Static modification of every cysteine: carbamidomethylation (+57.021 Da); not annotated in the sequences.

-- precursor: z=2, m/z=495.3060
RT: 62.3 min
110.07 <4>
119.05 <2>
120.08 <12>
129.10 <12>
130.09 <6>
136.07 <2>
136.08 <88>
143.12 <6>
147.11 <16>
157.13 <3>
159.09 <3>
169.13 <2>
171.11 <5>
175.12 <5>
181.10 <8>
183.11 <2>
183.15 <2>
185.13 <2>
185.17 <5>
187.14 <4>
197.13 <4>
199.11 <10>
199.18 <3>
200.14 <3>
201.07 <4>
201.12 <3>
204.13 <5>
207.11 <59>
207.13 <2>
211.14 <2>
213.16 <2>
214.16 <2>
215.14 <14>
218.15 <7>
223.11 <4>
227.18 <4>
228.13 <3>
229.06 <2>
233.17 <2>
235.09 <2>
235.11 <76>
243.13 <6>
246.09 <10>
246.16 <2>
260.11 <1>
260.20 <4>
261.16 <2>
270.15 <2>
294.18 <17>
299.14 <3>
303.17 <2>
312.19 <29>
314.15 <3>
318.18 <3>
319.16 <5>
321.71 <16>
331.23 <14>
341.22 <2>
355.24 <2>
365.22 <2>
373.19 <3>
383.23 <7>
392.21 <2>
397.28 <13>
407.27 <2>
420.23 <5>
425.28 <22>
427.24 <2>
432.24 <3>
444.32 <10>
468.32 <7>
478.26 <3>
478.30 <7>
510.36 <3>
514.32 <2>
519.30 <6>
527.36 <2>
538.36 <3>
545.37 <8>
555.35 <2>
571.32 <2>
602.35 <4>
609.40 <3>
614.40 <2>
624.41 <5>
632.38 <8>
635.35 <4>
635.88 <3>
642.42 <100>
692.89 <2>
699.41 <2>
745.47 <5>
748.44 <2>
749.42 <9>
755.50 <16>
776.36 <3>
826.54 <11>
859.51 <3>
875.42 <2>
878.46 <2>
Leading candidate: YAIPTLLAK
Match confidence: firm
PTMs: none
Elemental formula: C48H80N10O12
Theoretical neutral mass: 988.5957 Da
Precursor mass error: +1.7 ppm
Intensity explained: 71%
Protein: LysR family transcriptional regulator (GQ588_12625, A0A857DLU2)
Observed mass: 988.597 Da
Order taken from the database: none
Identified fragments:
| m/z | ion |
|---|---|
| 642.42 | y6 |
| 136.08 | Imm-Y |
| 235.11 | b2 |
| 207.11 | a2 |
| 312.19 | IPT internal |
| 425.28 | IPTL internal |
| 294.18 | IPT-H2O internal |
| 321.71 | y6²⁺ |
| 147.11 | y1 |
| 755.50 | y7 |
| 331.23 | y3 |
| 215.14 | TL internal |
| 129.10 | y1-H2O |
| 826.54 | y8 |
| 444.32 | y4 |
| 199.11 | PT internal |
| 545.37 | y5 |
| 181.10 | PT-H2O internal |
| 218.15 | y2 |
| 383.23 | AIPT internal |
| 130.09 | y1-NH3 |
| 171.11 | PT-CO internal |
| 624.41 | y6-H2O |
| 227.18 | LL internal |
| 197.13 | TL-H2O internal |
| 187.14 | TL-CO internal |
| 200.14 | y2-H2O |
| 157.13 | AI-CO internal |
| 199.18 | LL-CO internal |
| 201.12 | y2-NH3 |
| 183.15 | IP-CO internal |
| 427.24 | b4-H2O |
| 211.14 | IP internal |
| 185.13 | AI internal |
| 527.36 | y5-H2O |

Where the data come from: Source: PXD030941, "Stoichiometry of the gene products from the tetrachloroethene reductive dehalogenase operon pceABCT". The sample was sourced from Dehalobacter restrictus. Digestion: trypsin. Instrument: Orbitrap Exploris 480 (fragmentation by HCD).